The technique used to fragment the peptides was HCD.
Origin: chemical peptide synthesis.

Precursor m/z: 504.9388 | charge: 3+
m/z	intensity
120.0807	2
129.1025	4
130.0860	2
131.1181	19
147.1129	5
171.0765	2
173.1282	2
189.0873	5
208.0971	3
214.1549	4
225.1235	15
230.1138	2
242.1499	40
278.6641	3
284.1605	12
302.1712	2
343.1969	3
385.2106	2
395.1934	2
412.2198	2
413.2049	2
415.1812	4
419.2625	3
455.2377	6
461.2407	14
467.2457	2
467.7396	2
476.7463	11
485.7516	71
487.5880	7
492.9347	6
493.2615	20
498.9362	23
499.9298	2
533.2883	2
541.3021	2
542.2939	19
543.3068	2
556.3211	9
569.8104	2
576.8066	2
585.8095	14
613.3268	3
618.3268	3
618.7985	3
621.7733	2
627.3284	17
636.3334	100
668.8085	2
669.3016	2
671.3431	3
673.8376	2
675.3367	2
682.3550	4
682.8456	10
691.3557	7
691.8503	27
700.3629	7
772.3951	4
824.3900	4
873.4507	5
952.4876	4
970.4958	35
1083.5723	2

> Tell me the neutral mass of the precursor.
The value is 1511.795 Da, the product of (m/z − 1.00728) and 3.

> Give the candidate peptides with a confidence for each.
LQTSLPTTDHGSKK
Estimated probability: 99%

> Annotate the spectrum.
129.10 = y1-H2O | 130.09 = y1-NH3 | 147.11 = y1 | 171.08 = int TS-H2O | 189.09 = int TS | 214.15 = a2 | 225.12 = b2-NH3 | 230.11 = int QT | 242.15 = b2 | 278.66 = y5^2 | 284.16 = int TSL-H2O | 302.17 = int TSL | 343.20 = b3 | 412.22 = b4-H2O | 413.20 = b4-NH3 | 415.18 = int PTTD | 419.26 = y4 | 467.25 = y13^3 | 476.75 = y9-H2O^2 | 485.75 = y9^2 | 498.94 = prec-H2O^3 | 533.29 = y10-H2O^2 | 542.29 = y10^2 | 556.32 = y5 | 576.81 = y11-H2O^2 | 585.81 = y11^2 | 627.33 = y12-H2O^2 | 636.33 = y12^2 | 671.34 = y6 | 675.34 = b13-NH3^2 | 691.36 = y13-H2O^2 | 691.85 = y13-NH3^2 | 700.36 = y13^2 | 772.40 = y7 | 873.45 = y8 | 952.49 = y9-H2O | 970.50 = y9 | 1083.57 = y10